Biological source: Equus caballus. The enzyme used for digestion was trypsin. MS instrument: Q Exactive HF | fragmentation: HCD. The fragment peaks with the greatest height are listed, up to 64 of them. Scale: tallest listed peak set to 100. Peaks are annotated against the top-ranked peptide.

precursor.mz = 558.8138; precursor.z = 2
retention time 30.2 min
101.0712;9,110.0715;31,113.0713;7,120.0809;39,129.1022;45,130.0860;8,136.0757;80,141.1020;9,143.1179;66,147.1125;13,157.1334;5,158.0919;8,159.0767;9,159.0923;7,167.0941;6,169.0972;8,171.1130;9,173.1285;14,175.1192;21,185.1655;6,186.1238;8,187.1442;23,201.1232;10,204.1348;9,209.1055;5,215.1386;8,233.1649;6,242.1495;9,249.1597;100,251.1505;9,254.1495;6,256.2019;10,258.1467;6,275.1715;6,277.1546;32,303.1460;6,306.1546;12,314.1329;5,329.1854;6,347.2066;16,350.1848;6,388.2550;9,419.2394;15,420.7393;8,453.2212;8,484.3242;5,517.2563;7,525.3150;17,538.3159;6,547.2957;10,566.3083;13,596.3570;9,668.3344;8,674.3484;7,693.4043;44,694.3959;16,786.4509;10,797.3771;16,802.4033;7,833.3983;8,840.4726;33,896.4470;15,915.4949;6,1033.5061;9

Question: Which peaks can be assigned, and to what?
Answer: 147.1125 y1 +K | 275.1715 y2 +Q | 388.2550 y3 +L | 525.3150 y4 +H | 596.3570 y5 +A | 693.4043 y6 +P | 347.2066 y6 2+ | 840.4726 y7 +F | 420.7393 y7 2+ | 277.1546 b2 +YI | 129.1022 y1-H2O | 130.0860 y1-NH3 | 258.1467 y2-NH3 | 249.1597 a2 | 141.1020 internal-PA-CO | 169.0972 internal-PA | 209.1055 internal-AH | 242.1495 internal-LQ | 251.1505 internal-HL | 306.1546 internal-PAH | 419.2394 internal-PAHL | 453.2212 internal-FPAH | 547.2957 internal-PAHLQ | 101.0712 Q immonium | 110.0715 H immonium | 120.0809 F immonium | 136.0757 Y immonium

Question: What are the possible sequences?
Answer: YIFPAHLQK (prob. 0.99)

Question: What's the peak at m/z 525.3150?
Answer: Assignment for m/z 525.3150: y4, i.e. the last 4 residues (HLQK), charge 1+.

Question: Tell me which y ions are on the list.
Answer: y1, y2, y3, y4, y5, y6 and y7.

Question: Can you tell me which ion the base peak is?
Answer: m/z 249.1597 corresponds to a2, i.e. the first 2 residues (YI), charge 1+, minus CO.